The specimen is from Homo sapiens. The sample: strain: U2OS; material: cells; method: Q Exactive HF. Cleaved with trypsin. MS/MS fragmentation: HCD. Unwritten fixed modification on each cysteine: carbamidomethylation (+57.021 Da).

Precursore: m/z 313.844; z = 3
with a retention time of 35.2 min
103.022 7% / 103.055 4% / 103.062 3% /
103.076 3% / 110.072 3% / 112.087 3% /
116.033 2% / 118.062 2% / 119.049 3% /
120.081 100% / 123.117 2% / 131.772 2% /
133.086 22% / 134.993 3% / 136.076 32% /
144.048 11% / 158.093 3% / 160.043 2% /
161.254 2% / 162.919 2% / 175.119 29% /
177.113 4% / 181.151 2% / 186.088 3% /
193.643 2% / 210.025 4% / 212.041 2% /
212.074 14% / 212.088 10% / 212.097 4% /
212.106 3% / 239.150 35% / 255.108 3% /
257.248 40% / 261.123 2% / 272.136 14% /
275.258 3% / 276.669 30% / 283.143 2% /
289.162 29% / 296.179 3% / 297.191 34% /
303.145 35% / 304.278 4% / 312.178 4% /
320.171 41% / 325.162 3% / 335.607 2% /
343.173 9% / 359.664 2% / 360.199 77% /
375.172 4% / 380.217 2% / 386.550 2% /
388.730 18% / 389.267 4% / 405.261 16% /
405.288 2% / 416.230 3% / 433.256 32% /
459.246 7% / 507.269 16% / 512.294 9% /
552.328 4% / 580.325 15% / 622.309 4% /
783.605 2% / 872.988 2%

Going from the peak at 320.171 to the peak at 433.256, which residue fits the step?
The spacing comes out at 113.085. That corresponds to leucine or isoleucine (L/I), residue mass 113.084.

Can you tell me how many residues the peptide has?
7 amino acid residues.

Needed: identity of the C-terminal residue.
It is arginine (R).

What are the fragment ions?
imm F (120.081) | y3 (360.199) | b2 (320.171) | b2-NH3 (303.145) | b3 (433.256) | imm Y (136.076) | y1 (175.119) | y2 (289.162) | y6++ (388.730) | y4 (507.269) | a3 (405.261) | b4 (580.325) | y2-NH3 (272.136) | y3-NH3 (343.173) | a4 (552.328) | b3-NH3 (416.230) | internal AN (186.088) | imm R-NH3 (112.087) | y1-NH3 (158.093) | y6-NH3++ (380.217)

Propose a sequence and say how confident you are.
YRLFANR, 99%